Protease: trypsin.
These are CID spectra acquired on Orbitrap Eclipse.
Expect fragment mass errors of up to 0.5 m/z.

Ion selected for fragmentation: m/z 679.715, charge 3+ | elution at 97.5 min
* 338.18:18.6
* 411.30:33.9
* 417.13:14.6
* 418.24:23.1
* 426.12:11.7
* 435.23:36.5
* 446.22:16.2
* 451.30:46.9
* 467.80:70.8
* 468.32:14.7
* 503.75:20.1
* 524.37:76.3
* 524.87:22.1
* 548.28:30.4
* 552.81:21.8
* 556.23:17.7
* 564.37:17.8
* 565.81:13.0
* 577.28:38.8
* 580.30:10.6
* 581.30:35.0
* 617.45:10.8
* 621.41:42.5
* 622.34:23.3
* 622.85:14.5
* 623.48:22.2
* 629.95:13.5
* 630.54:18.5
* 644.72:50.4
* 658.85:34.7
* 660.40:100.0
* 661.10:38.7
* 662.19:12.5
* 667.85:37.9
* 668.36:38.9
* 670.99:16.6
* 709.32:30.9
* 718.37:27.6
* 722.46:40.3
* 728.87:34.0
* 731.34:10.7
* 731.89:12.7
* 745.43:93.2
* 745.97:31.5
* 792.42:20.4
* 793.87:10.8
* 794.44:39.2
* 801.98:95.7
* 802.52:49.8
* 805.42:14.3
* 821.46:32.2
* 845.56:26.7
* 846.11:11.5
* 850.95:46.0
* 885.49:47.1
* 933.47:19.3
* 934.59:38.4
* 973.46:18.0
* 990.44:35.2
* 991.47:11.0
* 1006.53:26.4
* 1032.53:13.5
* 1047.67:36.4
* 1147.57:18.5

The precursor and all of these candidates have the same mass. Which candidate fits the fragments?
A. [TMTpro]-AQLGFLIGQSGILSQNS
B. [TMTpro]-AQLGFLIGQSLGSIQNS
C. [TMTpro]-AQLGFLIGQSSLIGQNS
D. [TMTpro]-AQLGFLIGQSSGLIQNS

The peptide is [TMTpro]-AQLGFLIGQSGILSQNS (A). Count of matched b and y ions: 11 for A, 9 for B, 8 for C and 8 for D.

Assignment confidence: 0.99
Matched peaks: 435.23 is y4 | 548.28 is y5 | 718.37 is y7 | 805.42 is y8 | 933.47 is y9 | 990.44 is y10 | 617.45 is b3 | 821.46 is b5 | 934.59 is b6 | 1047.67 is b7 | 552.81 is b8^2 | 660.40 is b10^2 | 745.43 is b12^2 | 801.98 is b13^2 | 845.56 is b14^2 | 973.46 is y10-NH3 | 991.47 is y10 isotope